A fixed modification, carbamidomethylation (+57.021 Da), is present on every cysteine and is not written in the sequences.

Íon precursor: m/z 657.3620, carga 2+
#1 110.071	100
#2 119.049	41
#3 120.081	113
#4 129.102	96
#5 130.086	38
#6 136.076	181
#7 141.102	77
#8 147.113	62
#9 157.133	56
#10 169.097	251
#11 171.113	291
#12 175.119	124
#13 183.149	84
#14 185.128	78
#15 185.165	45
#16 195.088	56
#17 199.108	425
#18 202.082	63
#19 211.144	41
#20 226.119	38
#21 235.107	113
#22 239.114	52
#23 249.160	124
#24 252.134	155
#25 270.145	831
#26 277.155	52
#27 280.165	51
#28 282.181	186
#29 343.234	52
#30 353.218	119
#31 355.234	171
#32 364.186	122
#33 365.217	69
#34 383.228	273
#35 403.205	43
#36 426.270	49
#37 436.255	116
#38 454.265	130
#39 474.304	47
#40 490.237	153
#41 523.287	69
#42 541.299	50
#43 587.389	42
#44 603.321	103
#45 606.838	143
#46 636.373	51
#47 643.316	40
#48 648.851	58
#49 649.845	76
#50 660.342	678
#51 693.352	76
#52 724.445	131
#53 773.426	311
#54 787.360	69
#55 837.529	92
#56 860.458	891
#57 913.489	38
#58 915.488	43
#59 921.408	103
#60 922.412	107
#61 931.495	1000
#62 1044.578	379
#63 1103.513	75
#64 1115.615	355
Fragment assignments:
- y1 +R, 175.119
- y3 +NN, 403.205
- y4 +S, 490.237
- y5 +L, 603.321
- y6 +G, 660.342
- y7 +L, 773.426
- y8 +S, 860.458
- y9 +A, 931.495
- y10 +L, 1044.578
- y11 +A, 1115.615
- y12++ +P, 606.838
- b2 +TP, 199.108
- b3 +A, 270.145
- b4 +L, 383.228
- b5 +A, 454.265
- b6 +S, 541.299
- y6-NH3, 643.316
- y9-H2O, 913.489
- b3-H2O, 252.134
- b4-H2O, 365.217
- b5-H2O, 436.255
- b6-H2O, 523.287
- b7-H2O, 636.373
- a2, 171.113
- a4, 355.234
- a5, 426.270
- p-NH3++, 648.851
- int PA-CO, 141.102
- int AL-CO, 157.133
- int PA, 169.097
- int AL, 185.128
- int PAL, 282.181
- int PALA, 353.218
Best candidate: TPALASLGLSNNR
Assignment confidence: 99%
Formula: C55H96N18O19; Calculated mass: 1312.7099 Da; Precursor mass error: -0.4 ppm; Protein's organism: Homo sapiens; Stretches of unproven order: none
Apparently also in the isolation window: SNNYLHLSVLR, 2+, precursor 658.36. Ions: b2 202.082, y4 474.304, y5 587.389, y6 724.445, y7 837.529

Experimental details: In terms of species, the sample is from Homo sapiens. Recorded for this sample: extract: depleted plasma, basic reversed-phase peptide fraction; fraction: 4. Fragment ions were generated by HCD.